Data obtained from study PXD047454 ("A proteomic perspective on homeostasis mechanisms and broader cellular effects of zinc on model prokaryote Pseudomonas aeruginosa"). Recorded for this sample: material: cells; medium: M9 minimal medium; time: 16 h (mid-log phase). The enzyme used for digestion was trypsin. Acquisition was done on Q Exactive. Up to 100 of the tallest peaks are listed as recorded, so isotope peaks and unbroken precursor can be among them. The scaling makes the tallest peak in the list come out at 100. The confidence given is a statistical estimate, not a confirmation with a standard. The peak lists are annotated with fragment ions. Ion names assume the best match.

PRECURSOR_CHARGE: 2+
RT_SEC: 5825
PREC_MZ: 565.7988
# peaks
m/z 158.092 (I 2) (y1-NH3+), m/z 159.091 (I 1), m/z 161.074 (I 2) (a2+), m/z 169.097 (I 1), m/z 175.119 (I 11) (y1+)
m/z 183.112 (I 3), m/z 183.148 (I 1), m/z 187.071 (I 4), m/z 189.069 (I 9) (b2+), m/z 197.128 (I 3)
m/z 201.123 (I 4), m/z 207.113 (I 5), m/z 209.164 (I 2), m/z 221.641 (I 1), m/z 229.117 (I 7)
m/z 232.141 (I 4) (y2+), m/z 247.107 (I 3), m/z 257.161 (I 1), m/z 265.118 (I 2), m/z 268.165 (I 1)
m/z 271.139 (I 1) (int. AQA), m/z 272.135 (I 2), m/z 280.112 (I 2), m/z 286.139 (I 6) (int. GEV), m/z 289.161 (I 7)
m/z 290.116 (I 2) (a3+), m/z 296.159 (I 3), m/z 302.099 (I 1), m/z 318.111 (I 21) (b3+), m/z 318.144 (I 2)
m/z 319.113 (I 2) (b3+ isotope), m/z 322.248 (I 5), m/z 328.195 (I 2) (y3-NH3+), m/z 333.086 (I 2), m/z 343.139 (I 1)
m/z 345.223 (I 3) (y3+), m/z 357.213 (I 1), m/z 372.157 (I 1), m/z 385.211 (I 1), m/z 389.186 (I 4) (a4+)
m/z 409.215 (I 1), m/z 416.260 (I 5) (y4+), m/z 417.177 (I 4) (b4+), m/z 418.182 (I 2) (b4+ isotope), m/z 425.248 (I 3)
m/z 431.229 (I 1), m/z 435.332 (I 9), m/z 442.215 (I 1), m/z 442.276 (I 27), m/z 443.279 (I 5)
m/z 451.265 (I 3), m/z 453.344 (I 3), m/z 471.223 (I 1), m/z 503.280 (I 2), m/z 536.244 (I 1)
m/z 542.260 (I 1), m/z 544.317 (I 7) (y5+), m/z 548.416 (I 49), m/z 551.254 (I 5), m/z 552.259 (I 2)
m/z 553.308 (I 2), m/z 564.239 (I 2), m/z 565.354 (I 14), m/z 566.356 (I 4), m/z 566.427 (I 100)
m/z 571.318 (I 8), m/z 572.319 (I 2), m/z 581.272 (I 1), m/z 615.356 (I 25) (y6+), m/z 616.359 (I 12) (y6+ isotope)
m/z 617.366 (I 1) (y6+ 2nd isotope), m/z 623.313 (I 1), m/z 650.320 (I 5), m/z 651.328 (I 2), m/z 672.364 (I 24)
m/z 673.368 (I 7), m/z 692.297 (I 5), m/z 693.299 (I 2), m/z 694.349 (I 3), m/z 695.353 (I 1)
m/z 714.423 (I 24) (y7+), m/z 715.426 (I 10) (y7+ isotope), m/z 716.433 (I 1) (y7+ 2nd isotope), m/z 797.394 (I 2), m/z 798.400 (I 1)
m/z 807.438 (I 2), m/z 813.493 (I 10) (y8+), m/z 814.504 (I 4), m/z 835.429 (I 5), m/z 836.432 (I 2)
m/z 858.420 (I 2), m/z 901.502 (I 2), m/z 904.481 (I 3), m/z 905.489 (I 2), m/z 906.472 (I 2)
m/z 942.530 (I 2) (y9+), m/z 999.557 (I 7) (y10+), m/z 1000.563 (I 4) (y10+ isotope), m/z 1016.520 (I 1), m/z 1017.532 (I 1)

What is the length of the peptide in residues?
A total of 11 residues.

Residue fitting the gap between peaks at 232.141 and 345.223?
Gap of 113.082 observed, consistent with residue mass 113.084 for leucine or isoleucine (L/I).

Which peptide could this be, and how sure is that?
MGEVVAQALGR
ID confidence: highly likely, 90%
Close rivals: -

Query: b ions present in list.
b2, b3 and b4.

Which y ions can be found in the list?
y1, y2, y3, y4, y5, y6, y7, y8, y9 and y10.

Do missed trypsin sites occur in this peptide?
Count: 0.